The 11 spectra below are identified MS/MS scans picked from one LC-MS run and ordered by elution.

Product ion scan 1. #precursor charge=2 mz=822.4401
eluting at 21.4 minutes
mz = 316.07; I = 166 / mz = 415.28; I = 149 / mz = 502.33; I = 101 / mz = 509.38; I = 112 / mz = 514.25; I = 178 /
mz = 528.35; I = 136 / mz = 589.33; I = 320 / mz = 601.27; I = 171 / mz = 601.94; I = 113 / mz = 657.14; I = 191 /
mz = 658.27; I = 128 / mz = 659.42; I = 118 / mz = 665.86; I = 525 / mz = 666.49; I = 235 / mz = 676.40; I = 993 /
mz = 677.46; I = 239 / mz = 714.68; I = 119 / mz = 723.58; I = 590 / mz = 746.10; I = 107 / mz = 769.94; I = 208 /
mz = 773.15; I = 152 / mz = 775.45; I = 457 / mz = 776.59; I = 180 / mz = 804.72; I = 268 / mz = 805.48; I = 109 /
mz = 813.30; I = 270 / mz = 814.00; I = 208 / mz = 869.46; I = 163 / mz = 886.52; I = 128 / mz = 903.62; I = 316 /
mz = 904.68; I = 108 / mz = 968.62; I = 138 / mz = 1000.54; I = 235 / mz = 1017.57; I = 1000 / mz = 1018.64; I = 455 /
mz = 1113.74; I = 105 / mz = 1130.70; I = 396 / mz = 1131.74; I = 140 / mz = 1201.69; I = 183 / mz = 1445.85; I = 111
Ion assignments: y9 (1017.57) | y6 (676.40) | y13++ (723.58) | y12++ (665.86) | y7 (775.45) | y9 13C (1018.64) | y10 (1130.70) | y5 (589.33) | y8 (903.62) | prec-H2O++ (813.30) | y6 13C (677.46) | y9-NH3 (1000.54) | y11 (1201.69) | y7 13C (776.59) | b5 (514.25) | y11++ (601.27) | b8 (869.46) | y14++ (773.15) | a4 (415.28) | y10 13C (1131.74) | b9 (968.62) | y8-NH3 (886.52) | y9++ (509.38) | y13 (1445.85) | y8 13C (904.68) | y4 (502.33)
Best match: VVDEAINQVSSQRAK
Est. probability: 99%
Other contenders: none

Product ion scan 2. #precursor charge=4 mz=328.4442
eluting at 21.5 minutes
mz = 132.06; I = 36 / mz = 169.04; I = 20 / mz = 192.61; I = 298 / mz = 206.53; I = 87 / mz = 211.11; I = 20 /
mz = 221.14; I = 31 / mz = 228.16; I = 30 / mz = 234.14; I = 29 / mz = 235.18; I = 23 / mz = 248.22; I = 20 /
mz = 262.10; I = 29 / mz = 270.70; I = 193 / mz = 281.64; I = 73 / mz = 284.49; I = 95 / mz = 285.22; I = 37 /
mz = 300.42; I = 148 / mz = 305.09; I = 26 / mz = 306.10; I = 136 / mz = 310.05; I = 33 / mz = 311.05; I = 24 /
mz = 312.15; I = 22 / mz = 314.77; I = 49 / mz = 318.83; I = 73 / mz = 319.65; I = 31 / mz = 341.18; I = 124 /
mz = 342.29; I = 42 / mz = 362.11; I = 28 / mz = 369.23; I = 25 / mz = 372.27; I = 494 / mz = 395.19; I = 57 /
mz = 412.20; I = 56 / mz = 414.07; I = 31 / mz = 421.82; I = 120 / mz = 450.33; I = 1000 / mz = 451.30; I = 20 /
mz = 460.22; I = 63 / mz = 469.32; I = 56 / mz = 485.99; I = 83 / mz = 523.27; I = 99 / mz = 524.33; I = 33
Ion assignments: y8++ (450.33) | y6++ (372.27) | b3 (341.18) | y7++ (421.82) | b6++ (284.49) | b4++ (206.53) | y9++ (485.99) | b5 (469.32) | b4 (412.20) | b2 (228.16) | y2 (262.10)
Best match: ARIAGVDIPRDK
Est. probability: 99%
Other contenders: none

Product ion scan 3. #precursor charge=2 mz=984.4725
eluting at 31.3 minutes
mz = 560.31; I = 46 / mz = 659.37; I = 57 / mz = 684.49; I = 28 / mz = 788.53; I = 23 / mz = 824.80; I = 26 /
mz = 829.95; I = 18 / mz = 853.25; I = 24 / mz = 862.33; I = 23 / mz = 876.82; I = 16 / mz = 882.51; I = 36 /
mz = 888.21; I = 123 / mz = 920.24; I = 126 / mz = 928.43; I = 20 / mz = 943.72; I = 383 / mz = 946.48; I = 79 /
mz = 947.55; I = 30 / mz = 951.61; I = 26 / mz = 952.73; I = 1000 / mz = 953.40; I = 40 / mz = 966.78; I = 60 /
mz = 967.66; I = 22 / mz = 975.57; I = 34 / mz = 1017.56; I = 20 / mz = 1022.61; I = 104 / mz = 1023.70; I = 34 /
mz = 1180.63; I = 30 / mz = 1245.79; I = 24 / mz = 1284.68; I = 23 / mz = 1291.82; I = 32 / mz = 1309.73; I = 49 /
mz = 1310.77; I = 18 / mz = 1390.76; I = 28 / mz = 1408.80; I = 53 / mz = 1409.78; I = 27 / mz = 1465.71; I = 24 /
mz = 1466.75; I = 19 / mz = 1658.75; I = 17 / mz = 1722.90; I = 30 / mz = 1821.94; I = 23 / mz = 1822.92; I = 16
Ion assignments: y16++ (920.24) | y9 (1022.61) | b8 (946.48) | y6 (659.37) | b12 (1408.80) | b11 (1309.73) | y5 (560.31) | y9 13C (1023.70) | prec-H2O++ (975.57) | b15 (1722.90) | b8 13C (947.55) | b10 (1180.63) | b6 (684.49) | b12-H2O (1390.76) | b12 13C (1409.78) | y8 (951.61) | b13 (1465.71) | y7 (788.53) | y11 (1284.68) | b9 (1017.56) | b8-H2O (928.43) | b13 13C (1466.75) | b11 13C (1310.77)
Best match: ELRGVEM(ox)DAYEVGQEVK
Est. probability: 99%
Other contenders: none

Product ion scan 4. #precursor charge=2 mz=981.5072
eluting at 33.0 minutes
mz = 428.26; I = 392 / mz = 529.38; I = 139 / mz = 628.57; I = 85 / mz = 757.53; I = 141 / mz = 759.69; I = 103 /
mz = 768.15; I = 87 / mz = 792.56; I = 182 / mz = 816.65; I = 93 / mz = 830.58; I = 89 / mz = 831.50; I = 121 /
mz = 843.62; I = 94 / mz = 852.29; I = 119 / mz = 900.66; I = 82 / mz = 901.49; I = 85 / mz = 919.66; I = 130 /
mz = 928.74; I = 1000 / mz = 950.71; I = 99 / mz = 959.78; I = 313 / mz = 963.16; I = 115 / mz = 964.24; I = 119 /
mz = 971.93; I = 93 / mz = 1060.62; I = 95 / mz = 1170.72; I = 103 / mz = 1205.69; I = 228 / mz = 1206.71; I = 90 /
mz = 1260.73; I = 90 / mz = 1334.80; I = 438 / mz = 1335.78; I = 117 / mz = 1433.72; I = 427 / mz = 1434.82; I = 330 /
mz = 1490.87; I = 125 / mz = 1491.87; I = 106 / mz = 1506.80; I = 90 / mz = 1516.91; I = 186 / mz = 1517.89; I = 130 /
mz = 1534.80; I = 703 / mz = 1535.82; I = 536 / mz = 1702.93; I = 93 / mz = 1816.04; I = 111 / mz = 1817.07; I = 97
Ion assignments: b13 (1534.80) | b13 13C (1535.82) | b11 (1334.80) | b12 (1433.72) | y4 (428.26) | b12 13C (1434.82) | b10 (1205.69) | b6 (792.56) | y7 (757.53) | y5 (529.38) | b7-H2O (831.50) | b15++ (852.29) | b11 13C (1335.78) | b16 (1816.04) | y11 (1170.72) | b16 13C (1817.07) | b14++ (816.65) | b15 (1702.93) | b10 13C (1206.71) | a13 (1506.80) | b13++ (768.15) | y6 (628.57)
Best match: MNYNIRGENIEVTPALK
Est. probability: 99%
Other contenders: none

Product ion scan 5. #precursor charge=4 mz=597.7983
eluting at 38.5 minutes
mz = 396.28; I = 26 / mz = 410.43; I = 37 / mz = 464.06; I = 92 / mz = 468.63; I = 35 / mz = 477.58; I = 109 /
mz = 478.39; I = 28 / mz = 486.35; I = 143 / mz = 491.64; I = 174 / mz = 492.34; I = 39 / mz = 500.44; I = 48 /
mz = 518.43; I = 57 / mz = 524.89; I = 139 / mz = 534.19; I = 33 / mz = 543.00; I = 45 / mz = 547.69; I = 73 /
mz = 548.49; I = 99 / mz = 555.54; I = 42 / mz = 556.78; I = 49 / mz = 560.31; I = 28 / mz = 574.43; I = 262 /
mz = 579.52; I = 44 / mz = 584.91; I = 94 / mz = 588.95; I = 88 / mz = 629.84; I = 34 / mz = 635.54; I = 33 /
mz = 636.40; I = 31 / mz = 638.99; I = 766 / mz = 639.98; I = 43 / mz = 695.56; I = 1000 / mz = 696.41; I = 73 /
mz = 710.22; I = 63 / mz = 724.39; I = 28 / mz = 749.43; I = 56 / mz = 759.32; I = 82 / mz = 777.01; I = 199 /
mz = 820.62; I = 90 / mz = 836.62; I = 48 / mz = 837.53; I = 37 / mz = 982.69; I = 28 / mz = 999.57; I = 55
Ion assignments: y11++ (695.56) | y10++ (638.99) | y9++ (574.43) | y12++ (777.01) | y8++ (524.89) | y11+++ (464.06) | y13++ (820.62) | y18+++ (759.32) | y4 (518.43) | b6 (749.43) | b8 (999.57) | b7 (836.62) | b5 (635.54)
Best match: LFRFANSYLEVMNERENQK
Est. probability: 99%
Other contenders: none

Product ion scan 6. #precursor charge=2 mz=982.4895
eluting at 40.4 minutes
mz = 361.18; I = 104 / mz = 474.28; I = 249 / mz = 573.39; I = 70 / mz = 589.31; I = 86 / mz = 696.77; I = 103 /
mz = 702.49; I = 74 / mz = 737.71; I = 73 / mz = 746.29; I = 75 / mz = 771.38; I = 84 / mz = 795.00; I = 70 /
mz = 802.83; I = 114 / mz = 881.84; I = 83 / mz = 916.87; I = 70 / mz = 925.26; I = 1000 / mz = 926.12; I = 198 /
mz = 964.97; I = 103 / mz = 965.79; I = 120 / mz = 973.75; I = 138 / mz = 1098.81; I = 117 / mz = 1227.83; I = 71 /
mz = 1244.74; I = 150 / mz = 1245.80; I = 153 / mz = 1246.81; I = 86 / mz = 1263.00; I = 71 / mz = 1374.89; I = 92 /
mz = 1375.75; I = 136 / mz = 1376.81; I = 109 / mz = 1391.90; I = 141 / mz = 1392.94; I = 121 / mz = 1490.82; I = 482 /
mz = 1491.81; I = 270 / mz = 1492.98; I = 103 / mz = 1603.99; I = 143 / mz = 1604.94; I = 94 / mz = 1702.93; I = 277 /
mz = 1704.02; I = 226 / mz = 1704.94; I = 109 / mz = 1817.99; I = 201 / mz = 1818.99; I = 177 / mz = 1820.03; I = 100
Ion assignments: y16++ (925.26) | b13 (1490.82) | b15 (1702.93) | b13 13C (1491.81) | y4 (474.28) | b15 13C (1704.02) | b16 (1817.99) | b16 13C (1818.99) | y11 (1244.74) | b14 (1603.99) | y12 (1391.90) | prec-H2O++ (973.75) | b12 (1375.75) | y12 13C (1392.94) | b12 13C (1376.81) | y3 (361.18) | y12++ (696.77) | b14 13C (1604.94) | y5 (589.31) | y15++ (881.84) | y11-NH3 (1227.83) | b5 (573.39)
Best match: DSLQEFSNANRLDLVDK
Est. probability: 99%
Other contenders: none

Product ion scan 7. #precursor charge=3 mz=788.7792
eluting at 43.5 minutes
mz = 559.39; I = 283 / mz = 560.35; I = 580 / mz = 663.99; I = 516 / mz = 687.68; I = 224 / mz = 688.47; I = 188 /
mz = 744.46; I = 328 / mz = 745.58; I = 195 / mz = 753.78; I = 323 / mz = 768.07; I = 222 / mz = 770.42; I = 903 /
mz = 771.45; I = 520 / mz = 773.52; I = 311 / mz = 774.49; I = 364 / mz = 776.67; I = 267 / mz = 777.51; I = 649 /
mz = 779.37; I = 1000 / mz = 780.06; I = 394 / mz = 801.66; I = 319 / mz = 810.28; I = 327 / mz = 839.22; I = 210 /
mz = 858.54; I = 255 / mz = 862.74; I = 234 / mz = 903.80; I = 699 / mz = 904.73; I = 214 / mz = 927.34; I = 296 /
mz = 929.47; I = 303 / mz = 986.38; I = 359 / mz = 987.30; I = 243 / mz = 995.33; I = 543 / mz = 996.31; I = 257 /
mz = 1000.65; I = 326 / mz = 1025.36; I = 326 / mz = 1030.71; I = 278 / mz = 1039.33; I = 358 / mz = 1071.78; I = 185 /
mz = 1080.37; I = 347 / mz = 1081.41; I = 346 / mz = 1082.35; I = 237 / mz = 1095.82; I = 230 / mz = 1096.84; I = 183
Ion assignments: b19++ (903.80) | b22++ (1039.33) | y10 (1000.65) | b16++ (753.78) | y7 (801.66) | y9 (929.47) | y18++ (927.34) | y5 (559.39) | y8 (858.54) | y17++ (862.74) | b23++ (1095.82) | b18++ (839.22)
Best match: GPGSGREAAIRALQAAGLEVTAIR
Est. probability: 90%
Other contenders: none

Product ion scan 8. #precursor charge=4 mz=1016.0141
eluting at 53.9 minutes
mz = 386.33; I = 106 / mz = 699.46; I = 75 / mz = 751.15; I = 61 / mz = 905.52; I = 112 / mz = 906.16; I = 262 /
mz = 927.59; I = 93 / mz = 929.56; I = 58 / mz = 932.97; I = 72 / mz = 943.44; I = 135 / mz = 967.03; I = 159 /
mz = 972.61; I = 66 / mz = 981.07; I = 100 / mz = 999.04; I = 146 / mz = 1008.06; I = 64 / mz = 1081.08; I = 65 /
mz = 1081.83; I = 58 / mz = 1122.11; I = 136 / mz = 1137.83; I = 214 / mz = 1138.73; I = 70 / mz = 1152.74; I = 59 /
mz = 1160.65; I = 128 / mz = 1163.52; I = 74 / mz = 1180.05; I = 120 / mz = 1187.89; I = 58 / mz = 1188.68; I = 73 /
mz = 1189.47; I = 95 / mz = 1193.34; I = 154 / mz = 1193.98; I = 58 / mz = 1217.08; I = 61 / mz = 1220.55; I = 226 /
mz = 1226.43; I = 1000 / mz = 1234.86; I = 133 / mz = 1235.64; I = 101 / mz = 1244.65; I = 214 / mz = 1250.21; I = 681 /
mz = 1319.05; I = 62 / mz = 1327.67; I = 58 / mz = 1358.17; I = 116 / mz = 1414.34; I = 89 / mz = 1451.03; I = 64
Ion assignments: b34+++ (1226.43) | b20++ (1137.83) | b27+++ (967.03) | b33+++ (1193.34) | b26+++ (943.44) | y12 (1234.86) | b25+++ (905.52) | y4 (386.33) | b26++ (1414.34) | y7 (699.46) | y11 (1163.52) | b19++ (1081.08) | b13++ (751.15) | b22++ (1217.08) | y9 (929.56)
Best match: NTMTRRAVEQAELNGLNDFLTGPNAIAFSTEDVVAPAK
Est. probability: 90%
Other contenders: none

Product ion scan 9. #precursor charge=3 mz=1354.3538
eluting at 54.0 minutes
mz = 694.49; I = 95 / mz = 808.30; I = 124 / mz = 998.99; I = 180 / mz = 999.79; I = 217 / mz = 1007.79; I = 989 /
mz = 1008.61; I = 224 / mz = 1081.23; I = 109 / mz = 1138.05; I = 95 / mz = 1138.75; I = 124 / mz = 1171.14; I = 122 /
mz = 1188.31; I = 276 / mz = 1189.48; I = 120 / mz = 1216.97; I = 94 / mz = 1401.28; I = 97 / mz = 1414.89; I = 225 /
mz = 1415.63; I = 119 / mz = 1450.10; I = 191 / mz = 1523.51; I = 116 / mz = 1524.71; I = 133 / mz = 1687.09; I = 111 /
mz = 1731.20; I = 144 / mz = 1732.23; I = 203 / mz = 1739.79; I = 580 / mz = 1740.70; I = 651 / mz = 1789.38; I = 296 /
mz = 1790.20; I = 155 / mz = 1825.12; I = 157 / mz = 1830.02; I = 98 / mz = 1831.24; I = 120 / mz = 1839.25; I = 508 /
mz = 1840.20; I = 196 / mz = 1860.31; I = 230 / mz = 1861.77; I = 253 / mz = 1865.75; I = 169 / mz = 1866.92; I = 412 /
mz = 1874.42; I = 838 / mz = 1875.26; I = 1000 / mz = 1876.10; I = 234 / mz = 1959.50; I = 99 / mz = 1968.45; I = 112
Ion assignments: b18++ (1007.79) | b35++ (1874.42) | b32++ (1739.79) | b21++ (1188.31) | b27++ (1450.10) | b14++ (808.30) | b28++ (1523.51) | y17 (1687.09) | b19++ (1081.23) | b12++ (694.49) | b20++ (1138.05) | b22++ (1216.97)
Best match: NTMTRRAVEQAELNGLNDFLTGPNAIAFSTEDVVAPAK
Est. probability: 90%
Other contenders: none

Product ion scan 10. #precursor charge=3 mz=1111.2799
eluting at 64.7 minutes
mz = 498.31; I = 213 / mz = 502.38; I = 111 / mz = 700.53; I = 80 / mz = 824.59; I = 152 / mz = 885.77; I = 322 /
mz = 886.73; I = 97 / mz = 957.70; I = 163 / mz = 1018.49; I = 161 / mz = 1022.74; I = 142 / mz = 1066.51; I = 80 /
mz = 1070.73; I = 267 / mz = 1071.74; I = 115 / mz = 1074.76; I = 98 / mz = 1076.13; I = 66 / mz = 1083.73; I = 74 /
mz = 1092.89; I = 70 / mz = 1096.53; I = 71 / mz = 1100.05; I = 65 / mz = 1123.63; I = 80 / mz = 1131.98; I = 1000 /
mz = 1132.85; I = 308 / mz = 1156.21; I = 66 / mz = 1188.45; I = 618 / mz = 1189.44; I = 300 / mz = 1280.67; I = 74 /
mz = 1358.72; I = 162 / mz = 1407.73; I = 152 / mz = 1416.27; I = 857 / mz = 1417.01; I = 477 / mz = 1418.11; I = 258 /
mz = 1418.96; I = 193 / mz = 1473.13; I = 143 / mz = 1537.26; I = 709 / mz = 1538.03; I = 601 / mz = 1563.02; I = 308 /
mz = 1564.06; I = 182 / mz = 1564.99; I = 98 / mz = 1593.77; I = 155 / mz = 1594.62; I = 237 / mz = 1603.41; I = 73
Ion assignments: b20++ (1131.98) | b28++ (1537.26) | b21++ (1188.45) | y16++ (885.77) | b14 (1563.02) | y10 (1070.73) | b4 (498.31) | b14 13C (1564.06) | y9 (957.70) | b25++ (1358.72) | b29++ (1593.77) | b7 (824.59) | b9 (1022.74) | y10 13C (1071.74) | y4 (502.38)
Best match: RLIDIVNPTPQTVDALMRLDLPSGVDIEIK
Est. probability: 90%
Other contenders: none

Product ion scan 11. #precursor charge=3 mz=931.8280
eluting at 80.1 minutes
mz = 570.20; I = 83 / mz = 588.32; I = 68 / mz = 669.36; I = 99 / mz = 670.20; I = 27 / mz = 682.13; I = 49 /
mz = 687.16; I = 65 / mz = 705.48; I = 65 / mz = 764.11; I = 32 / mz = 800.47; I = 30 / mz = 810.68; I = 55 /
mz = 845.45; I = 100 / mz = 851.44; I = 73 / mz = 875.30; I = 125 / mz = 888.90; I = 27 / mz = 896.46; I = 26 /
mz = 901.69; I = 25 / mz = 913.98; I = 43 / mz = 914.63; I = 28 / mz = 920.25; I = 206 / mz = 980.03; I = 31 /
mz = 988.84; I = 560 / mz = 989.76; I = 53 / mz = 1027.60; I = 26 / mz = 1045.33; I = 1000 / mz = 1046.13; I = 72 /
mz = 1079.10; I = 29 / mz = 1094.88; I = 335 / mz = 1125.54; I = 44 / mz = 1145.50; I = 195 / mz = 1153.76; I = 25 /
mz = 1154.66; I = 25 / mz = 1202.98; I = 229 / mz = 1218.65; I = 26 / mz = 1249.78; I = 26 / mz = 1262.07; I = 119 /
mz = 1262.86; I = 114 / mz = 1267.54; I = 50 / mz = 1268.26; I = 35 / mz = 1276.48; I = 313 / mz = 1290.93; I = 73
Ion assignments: y18++ (1045.33) | y17++ (988.84) | y19++ (1094.88) | y22++ (1276.48) | y21++ (1202.98) | y20++ (1145.50) | y15++ (875.30) | b6 (705.48) | y14++ (810.68) | y12++ (682.13) | b7-H2O (800.47) | y11 (1249.78) | b9-H2O (1027.60) | b16++ (901.69)
Best match: ELFDTVINLEEQIGSLYRQLGDLK
Est. probability: 99%
Other contenders: none

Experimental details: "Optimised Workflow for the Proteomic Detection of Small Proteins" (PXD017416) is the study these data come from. Species of origin: Bacillus subtilis subsp. subtilis str. 168. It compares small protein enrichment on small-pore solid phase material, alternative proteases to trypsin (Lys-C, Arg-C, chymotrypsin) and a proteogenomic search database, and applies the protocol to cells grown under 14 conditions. Enzyme used for proteolysis: trypsin. Ion dissociation was performed by CID. Low-resolution MS/MS; allow 0.5 m/z on fragment masses.